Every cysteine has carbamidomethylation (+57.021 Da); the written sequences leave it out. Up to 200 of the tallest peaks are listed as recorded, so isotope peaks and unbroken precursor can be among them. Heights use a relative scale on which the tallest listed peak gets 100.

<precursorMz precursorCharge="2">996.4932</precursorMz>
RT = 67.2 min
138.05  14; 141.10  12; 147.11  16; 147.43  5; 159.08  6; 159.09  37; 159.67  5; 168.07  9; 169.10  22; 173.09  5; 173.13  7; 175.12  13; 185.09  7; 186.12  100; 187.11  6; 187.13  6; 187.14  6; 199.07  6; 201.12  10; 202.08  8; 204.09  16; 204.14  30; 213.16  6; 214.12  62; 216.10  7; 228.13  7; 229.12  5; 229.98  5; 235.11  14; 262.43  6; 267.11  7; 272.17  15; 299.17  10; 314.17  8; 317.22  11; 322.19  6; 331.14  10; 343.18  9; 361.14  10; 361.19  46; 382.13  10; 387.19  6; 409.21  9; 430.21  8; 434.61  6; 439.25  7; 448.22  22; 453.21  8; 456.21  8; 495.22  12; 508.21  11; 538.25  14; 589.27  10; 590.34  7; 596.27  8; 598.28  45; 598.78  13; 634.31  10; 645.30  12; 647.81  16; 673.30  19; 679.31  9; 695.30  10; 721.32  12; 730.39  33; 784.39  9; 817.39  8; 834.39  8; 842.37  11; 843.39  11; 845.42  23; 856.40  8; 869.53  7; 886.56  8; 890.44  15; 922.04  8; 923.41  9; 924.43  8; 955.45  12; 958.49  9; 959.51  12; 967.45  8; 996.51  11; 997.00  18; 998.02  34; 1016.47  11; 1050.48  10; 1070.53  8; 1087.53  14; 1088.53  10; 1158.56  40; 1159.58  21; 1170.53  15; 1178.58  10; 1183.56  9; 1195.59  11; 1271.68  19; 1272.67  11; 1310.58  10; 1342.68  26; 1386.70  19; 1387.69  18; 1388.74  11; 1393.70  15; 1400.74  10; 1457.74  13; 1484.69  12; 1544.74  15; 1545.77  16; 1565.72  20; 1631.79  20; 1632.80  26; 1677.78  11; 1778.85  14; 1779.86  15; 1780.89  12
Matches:
1. NVFSSADIAEIDHEFIGK | 0.99
Modified residues: none; Formula: C89H134N22O30; Calculated monoisotopic mass: 1990.9636 Da; Precursor error: +4.1 ppm; Share of listed intensity explained: 42%; Order not fixed by the main ion series: N1-V2, H13-F15
Peak annotations: 186.12: a2, 214.12: b2, 361.19: b3, 1158.56: y10, 730.39: y6, 204.14: y2, 1632.80: y15 13C, 845.42: y7, 448.22: b4, 1631.79: y15, 1271.68: y11, 1386.70: y12, 147.11: y1, 1779.86: y16 13C, 1544.74: y14, 1087.53: y9, 1778.85: y16, 1457.74: y13, 721.32: b7, 495.22: internal EIDH, 1016.47: b10-18, 317.22: y3, 1272.67: y11 13C, 382.13: internal DHE, 1088.53: y9 13C, 589.27: b6-17, 343.18: b3-18, 958.49: y8, 314.17: internal IAE, 1070.53: y9-17, 430.21: b4-18, 834.39: b8, 817.39: b8-17, 187.13: a2 13C, 187.11: y2-17

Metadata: The proteins underwent trypsin digestion. Precursor fragmentation: HCD.